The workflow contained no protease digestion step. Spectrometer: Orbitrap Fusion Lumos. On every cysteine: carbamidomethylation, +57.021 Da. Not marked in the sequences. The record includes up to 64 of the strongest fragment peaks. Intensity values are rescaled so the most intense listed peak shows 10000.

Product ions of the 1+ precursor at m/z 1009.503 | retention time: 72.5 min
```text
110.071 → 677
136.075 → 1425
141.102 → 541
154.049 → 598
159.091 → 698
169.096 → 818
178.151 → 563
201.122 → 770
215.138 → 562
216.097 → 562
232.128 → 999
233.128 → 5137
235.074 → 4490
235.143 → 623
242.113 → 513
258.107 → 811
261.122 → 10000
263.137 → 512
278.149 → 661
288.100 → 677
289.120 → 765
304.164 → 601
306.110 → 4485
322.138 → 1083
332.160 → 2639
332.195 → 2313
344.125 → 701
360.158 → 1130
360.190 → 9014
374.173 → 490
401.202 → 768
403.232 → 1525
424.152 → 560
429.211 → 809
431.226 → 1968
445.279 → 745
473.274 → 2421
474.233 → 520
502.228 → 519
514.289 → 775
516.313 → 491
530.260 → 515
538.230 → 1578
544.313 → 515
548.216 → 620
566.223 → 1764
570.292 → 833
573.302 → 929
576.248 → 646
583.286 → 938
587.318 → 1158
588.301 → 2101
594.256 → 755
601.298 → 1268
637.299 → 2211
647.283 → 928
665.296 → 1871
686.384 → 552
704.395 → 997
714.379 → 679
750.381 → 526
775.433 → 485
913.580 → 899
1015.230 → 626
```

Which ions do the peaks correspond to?
Y immonium = 136.075 | y(2) = 232.128 | b(2) = 235.074 | b(3)-CH4SO = 242.113 | b(3) = 306.110 | internal APY = 332.160 | internal PYV = 360.190 | internal APYV = 431.226 | internal PYVL = 473.274 | b(5)-CH4SO = 502.228 | a(5) = 538.230 | b(5)-H2O = 548.216 | b(5) = 566.223 | internal PYVLN = 587.318 | b(6)-CH4SO = 601.298 | a(6) = 637.299 | b(6)-H2O = 647.283 | b(6) = 665.296 | y(6) = 704.395 | b(7)-CH4SO = 714.379 | y(7) = 775.433

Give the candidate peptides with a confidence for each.
* SM(+15.99)APYVLNV: confident

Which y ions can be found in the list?
y2, y6 and y7.

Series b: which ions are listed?
b2, b3, b5 and b6.

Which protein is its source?
Interleukin-27 subunit beta (EBI3, Q14213, Homo sapiens), residues 98 to 106.